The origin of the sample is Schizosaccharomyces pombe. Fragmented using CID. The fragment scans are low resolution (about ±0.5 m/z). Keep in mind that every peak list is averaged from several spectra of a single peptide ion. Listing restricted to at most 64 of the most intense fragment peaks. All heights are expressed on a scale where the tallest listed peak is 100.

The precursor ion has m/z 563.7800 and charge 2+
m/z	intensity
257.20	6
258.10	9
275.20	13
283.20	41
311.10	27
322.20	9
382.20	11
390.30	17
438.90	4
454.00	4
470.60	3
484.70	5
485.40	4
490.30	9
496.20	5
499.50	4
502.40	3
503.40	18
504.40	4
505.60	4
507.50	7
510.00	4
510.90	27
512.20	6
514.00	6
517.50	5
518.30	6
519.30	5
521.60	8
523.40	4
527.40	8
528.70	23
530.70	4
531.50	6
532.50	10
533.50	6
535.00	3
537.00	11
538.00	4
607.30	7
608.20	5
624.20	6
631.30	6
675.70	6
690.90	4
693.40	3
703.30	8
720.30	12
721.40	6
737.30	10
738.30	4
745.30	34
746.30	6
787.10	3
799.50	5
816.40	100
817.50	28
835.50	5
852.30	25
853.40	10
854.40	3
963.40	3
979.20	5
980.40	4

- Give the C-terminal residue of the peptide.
  Lysine, i.e. K.

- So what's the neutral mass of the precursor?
  Multiplying (m/z − 1.00728) by 2 gives a neutral mass of 1125.545 Da.

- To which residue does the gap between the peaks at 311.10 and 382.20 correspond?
  They sit 71.10 apart, and that matches alanine (A) (residue mass 71.04).

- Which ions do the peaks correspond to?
  257.20 [y2-H2O], 258.10 [y2-NH3], 275.20 [y2], 283.20 [a2], 311.10 [b2], 382.20 [b3], 390.30 [y3], 490.30 [y8++], 496.20 [b4], 503.40 [y4], 504.40 [y4 isotope], 607.30 [b5-NH3], 624.20 [b5], 631.30 [y5], 720.30 [b6-NH3], 721.40 [b6-NH3 isotope], 737.30 [b6], 738.30 [b6 isotope], 745.30 [y6], 746.30 [y6 isotope], 816.40 [y7], 817.50 [y7 isotope], 852.30 [b7], 853.40 [b7 isotope], 963.40 [b8-NH3]

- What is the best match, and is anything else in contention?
  FYANQIDQK (99%)

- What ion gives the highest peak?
  The peak at m/z 816.40 is y7: the last 7 residues (ANQIDQK), charge 1+.

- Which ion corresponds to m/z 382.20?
  The identity of the m/z 382.20 peak is b3: the first 3 residues (FYA), charge 1+.